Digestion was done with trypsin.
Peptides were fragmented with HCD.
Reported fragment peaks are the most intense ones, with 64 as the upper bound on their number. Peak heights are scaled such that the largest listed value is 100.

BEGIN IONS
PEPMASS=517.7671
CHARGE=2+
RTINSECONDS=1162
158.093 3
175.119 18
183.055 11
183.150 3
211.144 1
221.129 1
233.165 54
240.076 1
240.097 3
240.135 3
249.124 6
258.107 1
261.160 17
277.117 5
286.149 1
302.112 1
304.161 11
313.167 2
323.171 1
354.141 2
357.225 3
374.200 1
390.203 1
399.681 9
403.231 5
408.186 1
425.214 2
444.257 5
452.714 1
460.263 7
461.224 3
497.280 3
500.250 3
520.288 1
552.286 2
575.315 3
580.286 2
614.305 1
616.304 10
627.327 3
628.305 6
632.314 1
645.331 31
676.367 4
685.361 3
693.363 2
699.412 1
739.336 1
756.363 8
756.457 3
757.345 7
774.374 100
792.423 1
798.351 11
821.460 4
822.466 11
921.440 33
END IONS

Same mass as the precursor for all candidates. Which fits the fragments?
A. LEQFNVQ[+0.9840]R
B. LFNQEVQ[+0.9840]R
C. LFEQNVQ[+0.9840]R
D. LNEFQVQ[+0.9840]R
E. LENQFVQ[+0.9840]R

Answer: C, LFEQNVQ[+0.9840]R.

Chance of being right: 99%
Ions assigned: y6 (774.374), a2 (233.165), y7 (921.440), y5 (645.331), y1 (175.119), b2 (261.160), y2 (304.161), y6-H2O (756.363), y6-NH3 (757.345), y5-NH3 (628.305), internal FE-CO (249.124), internal FE (277.117), y3 (403.231), internal EQ-H2O (240.097), y7^2 (461.224), b4-H2O (500.250), y1-NH3 (158.093), internal EQ (258.107), y7-NH3^2 (452.714), b3 (390.203), y5^2 (323.171), y2-H2O (286.149)